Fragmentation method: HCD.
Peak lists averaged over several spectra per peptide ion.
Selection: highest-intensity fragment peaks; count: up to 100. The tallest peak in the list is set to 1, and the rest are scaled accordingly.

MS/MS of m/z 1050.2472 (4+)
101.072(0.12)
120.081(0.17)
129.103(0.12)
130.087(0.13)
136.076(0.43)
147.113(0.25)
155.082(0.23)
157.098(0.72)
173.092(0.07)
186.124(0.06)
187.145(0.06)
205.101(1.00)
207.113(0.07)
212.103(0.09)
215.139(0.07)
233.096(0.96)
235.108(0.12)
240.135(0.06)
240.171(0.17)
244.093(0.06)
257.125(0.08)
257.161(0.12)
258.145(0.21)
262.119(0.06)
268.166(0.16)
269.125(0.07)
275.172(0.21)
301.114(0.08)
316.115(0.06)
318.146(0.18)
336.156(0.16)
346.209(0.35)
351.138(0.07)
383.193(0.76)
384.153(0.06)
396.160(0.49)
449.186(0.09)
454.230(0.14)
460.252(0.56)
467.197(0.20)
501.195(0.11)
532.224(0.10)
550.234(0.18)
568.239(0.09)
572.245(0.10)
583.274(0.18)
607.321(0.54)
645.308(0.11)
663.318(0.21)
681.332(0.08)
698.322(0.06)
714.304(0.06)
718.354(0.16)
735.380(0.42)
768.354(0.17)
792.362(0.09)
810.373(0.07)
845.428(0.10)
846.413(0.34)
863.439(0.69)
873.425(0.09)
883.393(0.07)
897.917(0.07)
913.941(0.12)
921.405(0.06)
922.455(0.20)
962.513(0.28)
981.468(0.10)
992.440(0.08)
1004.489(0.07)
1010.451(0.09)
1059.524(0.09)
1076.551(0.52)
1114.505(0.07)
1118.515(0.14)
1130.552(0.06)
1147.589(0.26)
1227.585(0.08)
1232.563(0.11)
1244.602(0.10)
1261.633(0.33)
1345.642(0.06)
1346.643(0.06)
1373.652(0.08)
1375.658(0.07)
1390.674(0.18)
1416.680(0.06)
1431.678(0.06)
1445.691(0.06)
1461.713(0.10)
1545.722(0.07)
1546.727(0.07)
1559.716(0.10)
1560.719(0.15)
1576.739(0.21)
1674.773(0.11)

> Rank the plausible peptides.
TMYATLEEAIDAAREEFLADNPGIDAENANVQQFNAQK (confidence 99%)

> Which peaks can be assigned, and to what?
| m/z | ion |
|---|---|
| 205.101 | a2 |
| 233.096 | b2 |
| 383.193 | int PGID |
| 863.439 | y7 |
| 460.252 | y4 |
| 607.321 | y5 |
| 1076.551 | y9 |
| 396.160 | b3 |
| 136.076 | imm Y |
| 735.380 | y6 |
| 346.209 | y3 |
| 846.413 | y7-NH3 |
| 1261.633 | y11 |
| 962.513 | y8 |
| 1147.589 | y10 |
| 147.113 | y1 |
| 155.082 | int PG |
| 1576.739 | y14 |
| 258.145 | y2-NH3 |
| 663.318 | b6-H2O |
| 275.172 | y2 |
| 922.455 | y17++ |
| 467.197 | b4 |
| 550.234 | b5-H2O |
| 583.274 | int PGIDAE |
| 318.146 | int YAT-H2O |
| 1390.674 | y12 |
| 120.081 | imm F |
| 718.354 | y6-NH3 |
| 336.156 | int YAT |
| 268.166 | int PGI |
| 1560.719 | y14-NH3 13C |
| 454.230 | int PGIDA |
| 130.087 | y1-NH3 |
| 235.108 | int YA |
| 257.161 | y2-H2O |
| 129.103 | y1-H2O |
| 913.941 | y17-NH3++ |
| 101.072 | imm Q |
| 1461.713 | y13 |
| 1559.716 | y14-NH3 |
| 1244.602 | y34+++ |
| 1059.524 | y9-NH3 |
| 792.362 | b7-H2O |
| 212.103 | int NP |
| 1010.451 | b9 |
| 568.239 | b5 |
| 449.186 | b4-H2O |
| 257.125 | int QQ |
| 301.114 | int ADN |
| 1373.652 | y12-NH3 |
| 992.440 | b9-H2O |
| 681.332 | b6 |
| 215.139 | int TL |
| 207.113 | int YA-CO |
| 173.092 | int AT |
| 897.917 | b16++ |
| 810.373 | b7 |
| 269.125 | int NPG |
| 1130.552 | y10-NH3 |
| 244.093 | int EN |
| 187.145 | int TL-CO |
| 921.405 | b8-H2O |
| 262.119 | int FN |
| 316.115 | int DAE |
| 384.153 | int DNPG |